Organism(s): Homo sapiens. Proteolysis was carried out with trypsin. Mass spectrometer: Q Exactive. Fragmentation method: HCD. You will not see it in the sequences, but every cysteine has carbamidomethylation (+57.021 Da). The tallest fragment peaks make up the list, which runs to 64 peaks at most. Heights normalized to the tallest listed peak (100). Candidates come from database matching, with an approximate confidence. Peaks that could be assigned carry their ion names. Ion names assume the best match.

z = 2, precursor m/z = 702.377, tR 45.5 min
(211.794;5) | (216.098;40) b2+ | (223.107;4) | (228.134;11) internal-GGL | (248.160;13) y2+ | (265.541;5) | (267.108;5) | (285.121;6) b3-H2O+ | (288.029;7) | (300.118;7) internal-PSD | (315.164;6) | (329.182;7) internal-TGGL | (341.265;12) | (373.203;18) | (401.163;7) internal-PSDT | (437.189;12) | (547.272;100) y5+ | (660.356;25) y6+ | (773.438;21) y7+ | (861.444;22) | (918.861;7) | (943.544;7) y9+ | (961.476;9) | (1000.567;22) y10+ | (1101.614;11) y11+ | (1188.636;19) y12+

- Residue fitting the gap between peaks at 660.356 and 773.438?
  The observed gap, 113.082, agrees with the residue mass of leucine or isoleucine (L/I), 113.084.

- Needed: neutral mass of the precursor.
  1402.739 Da = 2 × (m/z − 1.00728).

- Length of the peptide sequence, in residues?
  14 residues in total.

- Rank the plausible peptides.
  NTSTGGLLLPSDTK (confidence 99%)